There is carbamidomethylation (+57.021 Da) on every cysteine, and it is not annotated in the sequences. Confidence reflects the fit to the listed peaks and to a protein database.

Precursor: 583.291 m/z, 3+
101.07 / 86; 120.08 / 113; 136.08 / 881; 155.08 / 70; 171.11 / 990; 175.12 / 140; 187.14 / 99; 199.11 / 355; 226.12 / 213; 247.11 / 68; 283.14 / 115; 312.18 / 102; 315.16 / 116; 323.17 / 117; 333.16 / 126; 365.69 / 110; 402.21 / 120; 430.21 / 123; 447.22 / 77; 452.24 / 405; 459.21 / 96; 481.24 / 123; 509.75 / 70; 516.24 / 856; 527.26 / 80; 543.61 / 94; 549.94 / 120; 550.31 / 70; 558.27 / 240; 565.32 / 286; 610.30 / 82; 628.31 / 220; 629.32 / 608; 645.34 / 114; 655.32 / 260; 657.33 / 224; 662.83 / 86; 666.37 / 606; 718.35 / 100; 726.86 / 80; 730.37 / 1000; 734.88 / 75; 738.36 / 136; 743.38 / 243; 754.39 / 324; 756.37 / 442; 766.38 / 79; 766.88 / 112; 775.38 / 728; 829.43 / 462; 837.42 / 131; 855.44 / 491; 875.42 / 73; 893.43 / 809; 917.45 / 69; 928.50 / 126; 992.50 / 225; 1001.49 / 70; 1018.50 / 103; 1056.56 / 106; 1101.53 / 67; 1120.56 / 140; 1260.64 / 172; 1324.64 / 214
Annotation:
  175.12 y1
  312.18 y2
  459.21 y3
  516.24 y4
  629.32 y5
  315.16 y5 2+
  730.37 y6
  365.69 y6 2+
  893.43 y7
  447.22 y7 2+
  992.50 y8
  1120.56 y9
  1324.64 y11
  662.83 y11 2+
  726.86 y12 2+
  775.38 y13 2+
  199.11 b2
  481.24 b5
  628.31 b6
  756.37 b7
  855.44 b8
  1018.50 b9
  452.24 y4-CH4SO
  565.32 y5-CH4SO
  666.37 y6-CH4SO
  829.43 y7-CH4SO
  875.42 y7-H2O
  928.50 y8-CH4SO
  1056.56 y9-CH4SO
  1260.64 y11-CH4SO
  718.35 y12-NH3 2+
  743.38 y13-CH4SO 2+
  766.38 y13-H2O 2+
  766.88 y13-NH3 2+
  610.30 b6-H2O
  738.36 b7-H2O
  837.42 b8-H2O
  1101.53 b10-H2O
  171.11 a2
  226.12 internal-PQ
  283.14 internal-PQG
  323.17 internal-PPQ
  333.16 internal-QGF
  430.21 internal-PQGF
  527.26 internal-PPQGF
  558.27 internal-PQGFQ
  655.32 internal-PPQGFQ
  657.33 internal-PQGFQV
  101.07 imm. Q
  120.08 imm. F
  136.08 imm. Y
Hits:
1. TPPQGFQVYTLGM(ox)HR - very likely
Theoretical neutral mass: 1746.8512 Da | Matched intensity: 91% | Bond coverage: 13 of 14 | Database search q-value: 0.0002 | Residues whose order the peaks leave open: T1-P2

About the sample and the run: Taxon: Prevotella intermedia ATCC 25611 = DSM 20706. Protein cleavage by trypsin. Spectra were acquired by HCD fragmentation; the instrument was Orbitrap Fusion Lumos.